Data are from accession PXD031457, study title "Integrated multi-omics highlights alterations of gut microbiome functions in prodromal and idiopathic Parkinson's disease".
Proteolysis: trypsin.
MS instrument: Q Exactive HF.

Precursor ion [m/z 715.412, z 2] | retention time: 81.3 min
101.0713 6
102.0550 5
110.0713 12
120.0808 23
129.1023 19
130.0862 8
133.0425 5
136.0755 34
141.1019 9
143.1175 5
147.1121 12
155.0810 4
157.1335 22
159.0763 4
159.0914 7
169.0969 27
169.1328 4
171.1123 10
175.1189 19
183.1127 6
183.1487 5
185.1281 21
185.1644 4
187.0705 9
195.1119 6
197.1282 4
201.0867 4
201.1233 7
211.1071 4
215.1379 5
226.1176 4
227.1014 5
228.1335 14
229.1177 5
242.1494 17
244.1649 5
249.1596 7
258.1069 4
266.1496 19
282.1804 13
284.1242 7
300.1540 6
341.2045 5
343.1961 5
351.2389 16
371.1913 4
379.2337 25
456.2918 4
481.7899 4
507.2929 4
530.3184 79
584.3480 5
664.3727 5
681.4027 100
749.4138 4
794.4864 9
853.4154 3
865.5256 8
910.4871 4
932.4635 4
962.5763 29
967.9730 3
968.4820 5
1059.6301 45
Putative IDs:
1) ALGEPPAIPGAPAIR: 99%
Neutral mass: 1428.809 Da
Residues whose order the peaks leave open: A1-L2, G10-A11, P12-I14
Peak labels: 681.4027 [y7], 530.3184 [y11^2], 1059.6301 [y11], 962.5763 [y10], 169.0969 [internal-PA], 379.2337 [internal-PPAI], 157.1335 [a2], 185.1281 [b2], 175.1189 [y1], 266.1496 [internal-PPA], 242.1494 [b3], 282.1804 [internal-PAI], 171.1123 [internal-LG], 187.0705 [internal-GE], 794.4864 [y8], 141.1019 [internal-PA-CO], 865.5256 [y9], 284.1242 [internal-GEP], 195.1119 [internal-PP], 300.1540 [internal-LGE], 102.0550 [imm(E)], 341.2045 [y7^2], 343.1961 [a4], 143.1175 [internal-LG-CO], 227.1014 [internal-EP], 584.3480 [y6], 664.3727 [y7-NH3], 456.2918 [y4], 481.7899 [y10^2], 226.1176 [internal-PGA], 507.2929 [internal-PAIPGA], 749.4138 [b8], 155.0810 [internal-PG], 371.1913 [b4], 159.0763 [internal-GE-CO]